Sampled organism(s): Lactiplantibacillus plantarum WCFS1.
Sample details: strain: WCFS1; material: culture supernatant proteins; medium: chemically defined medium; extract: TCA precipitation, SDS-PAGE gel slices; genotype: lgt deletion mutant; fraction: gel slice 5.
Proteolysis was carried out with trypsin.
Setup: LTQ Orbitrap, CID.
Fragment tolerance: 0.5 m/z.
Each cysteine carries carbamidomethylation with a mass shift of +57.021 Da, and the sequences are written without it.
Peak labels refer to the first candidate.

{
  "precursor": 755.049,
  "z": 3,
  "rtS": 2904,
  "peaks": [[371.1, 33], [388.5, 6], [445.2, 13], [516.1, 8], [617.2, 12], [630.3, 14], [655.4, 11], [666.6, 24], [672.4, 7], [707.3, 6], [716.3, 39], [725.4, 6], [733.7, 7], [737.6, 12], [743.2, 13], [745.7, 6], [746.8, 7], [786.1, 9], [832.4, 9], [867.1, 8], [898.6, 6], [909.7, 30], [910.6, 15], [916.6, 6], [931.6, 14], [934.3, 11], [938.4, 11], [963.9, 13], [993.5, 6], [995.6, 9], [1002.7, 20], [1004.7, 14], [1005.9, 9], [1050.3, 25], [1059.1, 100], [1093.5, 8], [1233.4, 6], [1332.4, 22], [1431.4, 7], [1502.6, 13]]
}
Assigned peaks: 388.5 y3 +QIK, 445.2 y4 +G, 516.1 y5 +A, 630.3 y6 +N, 832.4 y8 +AM, 931.6 y9 +V, 995.6 y19++, 934.3 b9, 1233.4 b12 +ADL, 617.2 b12++, 1332.4 b13 +V, 666.6 b13++, 1431.4 b14 +V, 716.3 b14++, 1502.6 b15 +A, 909.7 b18++ +MNA, 938.4 b19++ +G, 1002.7 b20++ +Q, 1059.1 b21++ +I, 371.1 y3-NH3, 707.3 b14-H2O++, 993.5 b20-H2O++
Best candidate: SGETEDTTIADLVVAMNAGQIK
Certainty: 0.99
Mods: none | Elemental formula: C94H159N25O37S | Backbone bonds with an ion: 12 of 21 | Species: Lactiplantibacillus plantarum | Measured neutral mass: 2262.125 Da | Residues whose order the peaks leave open: S1-E3, T4-I9, A10-L12